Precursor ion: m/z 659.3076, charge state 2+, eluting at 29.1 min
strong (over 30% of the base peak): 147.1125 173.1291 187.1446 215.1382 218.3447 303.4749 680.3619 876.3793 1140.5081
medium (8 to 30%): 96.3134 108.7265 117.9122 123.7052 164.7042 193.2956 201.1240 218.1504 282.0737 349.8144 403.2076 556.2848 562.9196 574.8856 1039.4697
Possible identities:
  ITEM[+15.9949]M[+15.9949]PTTYAK, 90%
Elemental formula: C56H92N12O20S2 | Theoretical neutral mass: 1316.5992 Da | Intensity explained: 35% | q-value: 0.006 | From protein: Nuclear cap-binding protein subunit 1 (Cbp80, Q7K4N3) | Location: 468-478 | Species: Drosophila melanogaster | Observed mass: 1316.601 Da
Annotated peaks:
147.1125  y1
218.1504  y2
680.3619  y6
215.1382  b2
201.1240  y2-NH3
1039.4697  y9-CH4SO
187.1446  a2

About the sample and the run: The sample was sourced from Drosophila melanogaster. Sample details: material: cultured cells; medium: Schneider's Drosophila medium; time: 48 h. Cleaved with trypsin. MS/MS on Q Exactive HF, fragmentation by HCD.